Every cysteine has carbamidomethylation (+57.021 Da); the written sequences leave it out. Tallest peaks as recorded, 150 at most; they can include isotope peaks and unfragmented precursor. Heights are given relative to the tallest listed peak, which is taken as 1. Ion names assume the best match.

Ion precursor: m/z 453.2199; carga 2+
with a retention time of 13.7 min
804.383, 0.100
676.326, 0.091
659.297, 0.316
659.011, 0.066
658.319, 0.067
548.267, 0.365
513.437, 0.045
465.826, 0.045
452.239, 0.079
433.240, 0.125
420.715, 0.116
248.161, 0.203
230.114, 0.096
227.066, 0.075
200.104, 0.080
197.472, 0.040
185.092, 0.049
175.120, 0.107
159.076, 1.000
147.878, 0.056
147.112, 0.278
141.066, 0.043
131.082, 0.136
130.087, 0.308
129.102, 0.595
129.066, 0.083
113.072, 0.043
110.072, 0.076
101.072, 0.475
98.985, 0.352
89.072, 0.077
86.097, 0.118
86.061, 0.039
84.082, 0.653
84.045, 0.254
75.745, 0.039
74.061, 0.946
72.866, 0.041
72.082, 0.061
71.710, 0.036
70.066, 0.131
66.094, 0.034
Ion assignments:
- y1, 147.112
- y2, 248.161
- y5, 433.240
- y6, 548.267
- y7, 676.326
- y9, 804.383
- b2, 159.076
- b3, 230.114
- y1-H2O, 129.102
- y1-NH3, 130.087
- y7-H2O, 658.319
- y7-NH3, 659.297
- b2-H2O, 141.066
- a1, 74.061
- a2, 131.082
- int(GA), 129.066
- int(AQ), 200.104
- immonium Q-NH3, 84.045
- immonium K-NH3, 84.082
- immonium Q, 101.072
Proposed peptides:
  TGAQDGGATK - confident
Chemical formula: C35H60N12O16; Theoretical neutral mass: 904.4250 Da; Error: +0.2 ppm; Explained intensity: 78%; Bonds covered: 7 of 9; Measured neutral mass: 904.425 Da; Residues the ladder does not order: G6-A8

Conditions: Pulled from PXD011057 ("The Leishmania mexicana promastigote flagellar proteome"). The analysed material came from Leishmania mexicana MHOM/GT/2001/U1103. Conditions of this sample: run type: fraction series; time: promastigote stage; material: deflagellated cell bodies; extract: detergent-soluble (1% octylglucoside supernatant); fraction: gel slice 3. Protease: trypsin. Instrument | Q Exactive.